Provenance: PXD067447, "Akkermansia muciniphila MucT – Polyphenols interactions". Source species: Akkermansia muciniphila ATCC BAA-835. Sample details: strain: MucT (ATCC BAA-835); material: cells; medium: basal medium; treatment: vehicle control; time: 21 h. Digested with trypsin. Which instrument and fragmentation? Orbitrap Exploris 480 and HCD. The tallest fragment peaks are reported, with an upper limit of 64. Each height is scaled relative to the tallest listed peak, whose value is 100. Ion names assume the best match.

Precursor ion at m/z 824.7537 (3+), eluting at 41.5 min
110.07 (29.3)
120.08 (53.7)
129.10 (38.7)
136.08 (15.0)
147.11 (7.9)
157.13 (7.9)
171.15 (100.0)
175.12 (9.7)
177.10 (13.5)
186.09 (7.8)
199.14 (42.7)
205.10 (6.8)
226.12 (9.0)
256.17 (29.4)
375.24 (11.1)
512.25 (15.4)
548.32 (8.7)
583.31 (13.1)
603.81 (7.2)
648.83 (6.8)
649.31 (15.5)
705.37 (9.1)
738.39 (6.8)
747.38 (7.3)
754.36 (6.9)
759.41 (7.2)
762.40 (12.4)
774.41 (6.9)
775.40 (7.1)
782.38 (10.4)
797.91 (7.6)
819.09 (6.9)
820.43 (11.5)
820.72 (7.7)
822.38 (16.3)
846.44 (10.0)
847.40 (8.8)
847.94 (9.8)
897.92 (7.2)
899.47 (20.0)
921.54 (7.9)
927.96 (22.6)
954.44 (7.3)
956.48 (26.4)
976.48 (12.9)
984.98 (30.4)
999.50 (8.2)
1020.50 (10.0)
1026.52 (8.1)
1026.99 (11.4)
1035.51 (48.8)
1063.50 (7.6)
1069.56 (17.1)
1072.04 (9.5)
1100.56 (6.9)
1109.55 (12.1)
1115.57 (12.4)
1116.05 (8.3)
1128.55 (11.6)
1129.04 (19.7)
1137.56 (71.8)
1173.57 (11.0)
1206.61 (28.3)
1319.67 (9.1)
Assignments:
H immonium	110.07
F immonium	120.08
y1-H2O	129.10
y1	147.11
a2	171.15
int GF-CO	177.10
b2	199.14
int GF	205.10
b3	256.17
y4	512.25
y10(2+)	603.81
y5	649.31
y6	762.40
y13(2+)	774.41
y14(2+)	847.94
y16(2+)	927.96
y8	956.48
y17(2+)	984.98
y18-NH3(2+)	1026.99
y18(2+)	1035.51
y9	1069.56
y20-H2O(2+)	1128.55
y20-NH3(2+)	1129.04
y20(2+)	1137.56
y10	1206.61
Assignment: VVGFTNGCFDLLHLGHLHSFMK
Reliability: very strong
Close rivals: none in contention
Share of listed intensity explained: 65%
Source protein: Bifunctional protein HldE (hldE, B2UNE1)
Order taken from the database: G7-C8, D10-L12, G15-H16, S19-M21